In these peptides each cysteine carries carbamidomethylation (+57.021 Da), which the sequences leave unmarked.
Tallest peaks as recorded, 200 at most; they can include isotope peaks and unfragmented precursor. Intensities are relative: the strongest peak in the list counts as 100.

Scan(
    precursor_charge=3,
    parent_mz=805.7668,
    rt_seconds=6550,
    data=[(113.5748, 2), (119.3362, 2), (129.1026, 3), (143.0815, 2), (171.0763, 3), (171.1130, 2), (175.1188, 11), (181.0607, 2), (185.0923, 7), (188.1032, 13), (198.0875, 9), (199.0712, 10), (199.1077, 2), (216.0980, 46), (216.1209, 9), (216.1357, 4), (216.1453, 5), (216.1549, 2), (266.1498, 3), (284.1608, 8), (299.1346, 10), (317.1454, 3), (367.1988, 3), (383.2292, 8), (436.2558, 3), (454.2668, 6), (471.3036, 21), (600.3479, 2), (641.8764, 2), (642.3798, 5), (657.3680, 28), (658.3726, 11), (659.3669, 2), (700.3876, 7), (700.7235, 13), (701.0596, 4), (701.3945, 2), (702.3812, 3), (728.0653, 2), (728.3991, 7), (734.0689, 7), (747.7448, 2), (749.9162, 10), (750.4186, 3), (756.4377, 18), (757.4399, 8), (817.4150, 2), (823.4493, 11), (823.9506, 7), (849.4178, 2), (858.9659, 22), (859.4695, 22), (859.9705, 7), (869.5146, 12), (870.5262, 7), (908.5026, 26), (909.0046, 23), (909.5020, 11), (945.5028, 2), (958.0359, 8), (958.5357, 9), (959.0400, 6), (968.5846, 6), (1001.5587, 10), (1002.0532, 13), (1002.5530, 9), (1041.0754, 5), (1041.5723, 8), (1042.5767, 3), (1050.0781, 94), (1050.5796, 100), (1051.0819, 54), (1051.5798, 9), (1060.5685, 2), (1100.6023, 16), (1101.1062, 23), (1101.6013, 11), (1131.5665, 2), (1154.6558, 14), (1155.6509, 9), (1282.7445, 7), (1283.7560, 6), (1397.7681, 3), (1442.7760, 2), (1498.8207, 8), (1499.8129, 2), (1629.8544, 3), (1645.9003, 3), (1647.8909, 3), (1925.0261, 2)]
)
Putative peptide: NTTPSVVAFTDKGEVLVGEPAKR
How sure: 0.99
Mods: none; From protein: Chaperone protein DnaK (dnaK, B9L8Z0); Protein positions: 34-56; Order taken from the database: N1-T2, G13-E14, P20-K22
Explained peaks: y1 +R (175.1188); y4 +PAK (471.3036); y5 +E (600.3479); y6 +G (657.3680); y7 +V (756.4377); y8 +L (869.5146); y9 +V (968.5846); y11 +GE (1154.6558); y12 +K (1282.7445); y12²⁺ (641.8764); y13 +D (1397.7681); y14 +T (1498.8207); y14²⁺ (749.9162); y15 +F (1645.9003); y15²⁺ (823.4493); y16²⁺ +A (858.9659); y17²⁺ +V (908.5026); y18²⁺ +V (958.0359); y19²⁺ +S (1001.5587); y20²⁺ +P (1050.0781); y20³⁺ (700.3876); y21²⁺ +T (1100.6023); y21³⁺ (734.0689); b2 +NT (216.0980); b3 +T (317.1454); y20-H2O²⁺ (1041.0754); y20-NH3²⁺ (1041.5723); b2-H2O (198.0875); b2-NH3 (199.0712); b3-H2O (299.1346); a2 (188.1032); VA internal (171.1130); PS internal (185.0923); TP internal (199.1077); PSV-H2O internal (266.1498); PSV internal (284.1608); PSVV internal (383.2292); PSVVA internal (454.2668); y6 M+1 (658.3726); y20³⁺ M+1 (700.7235); y20³⁺ M+2 (701.0596); y20³⁺ M+3 (701.3945); y14²⁺ M+1 (750.4186); y7 M+1 (757.4399); y15²⁺ M+1 (823.9506); y16²⁺ M+1 (859.4695); y16²⁺ M+2 (859.9705); y17²⁺ M+1 (909.0046); y17²⁺ M+2 (909.5020); y18²⁺ M+1 (958.5357); y18²⁺ M+2 (959.0400); y19²⁺ M+1 (1002.0532); y19²⁺ M+2 (1002.5530); y20²⁺ M+1 (1050.5796); y20²⁺ M+2 (1051.0819); y20²⁺ M+3 (1051.5798); y21²⁺ M+1 (1101.1062); y21²⁺ M+2 (1101.6013); y11 M+1 (1155.6509); y12 M+1 (1283.7560); y14 M+1 (1499.8129)

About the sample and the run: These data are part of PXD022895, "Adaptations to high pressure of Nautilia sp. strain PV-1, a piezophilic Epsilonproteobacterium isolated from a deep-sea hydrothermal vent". The origin of the sample is Nautilia sp. PV-1. The sample: strain: PV-1; material: cells; genome: NZ_CP026530. enzyme=trypsin. Acquisition was done on Q Exactive HF.